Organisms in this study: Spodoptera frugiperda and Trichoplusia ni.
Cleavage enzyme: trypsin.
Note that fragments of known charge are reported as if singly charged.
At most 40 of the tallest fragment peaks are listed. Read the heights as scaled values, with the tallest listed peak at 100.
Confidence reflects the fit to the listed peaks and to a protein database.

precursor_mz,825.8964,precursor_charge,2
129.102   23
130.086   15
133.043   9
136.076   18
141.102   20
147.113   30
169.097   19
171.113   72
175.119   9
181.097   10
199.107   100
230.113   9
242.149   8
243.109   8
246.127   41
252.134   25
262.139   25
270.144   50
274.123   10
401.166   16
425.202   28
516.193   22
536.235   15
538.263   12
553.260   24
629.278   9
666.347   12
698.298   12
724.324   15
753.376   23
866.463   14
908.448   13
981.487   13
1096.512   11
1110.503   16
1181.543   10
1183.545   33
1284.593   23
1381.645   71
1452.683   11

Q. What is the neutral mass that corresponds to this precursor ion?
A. The neutral mass is 1649.778 Da, from (m/z − 1.00728) × 2.

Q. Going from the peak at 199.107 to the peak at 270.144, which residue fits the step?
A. Taking the difference yields 71.037, in agreement with alanine (A), residue mass 71.037.

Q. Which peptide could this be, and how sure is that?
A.
1. TPAPTSDDLSIQYDK 99%

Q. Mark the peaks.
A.
| m/z | ion |
|---|---|
| 129.10 | y1-18 |
| 130.09 | y1-17 |
| 136.08 | immonium Y |
| 141.10 | internal PA-28 |
| 147.11 | y1 |
| 169.10 | internal PA |
| 171.11 | a2 |
| 181.10 | b2-18 |
| 199.11 | b2 |
| 242.15 | a3 |
| 252.13 | b3-18 |
| 262.14 | y2 |
| 270.14 | b3 |
| 401.17 | internal PTSD |
| 425.20 | y3 |
| 516.19 | internal PTSDD |
| 536.24 | y4-17 |
| 553.26 | y4 |
| 629.28 | internal PTSDDL |
| 666.35 | y5 |
| 753.38 | y6 |
| 866.46 | y7 |
| 981.49 | y8 |
| 1096.51 | y9 |
| 1183.55 | y10 |
| 1284.59 | y11 |
| 1381.65 | y12 |
| 1452.68 | y13 |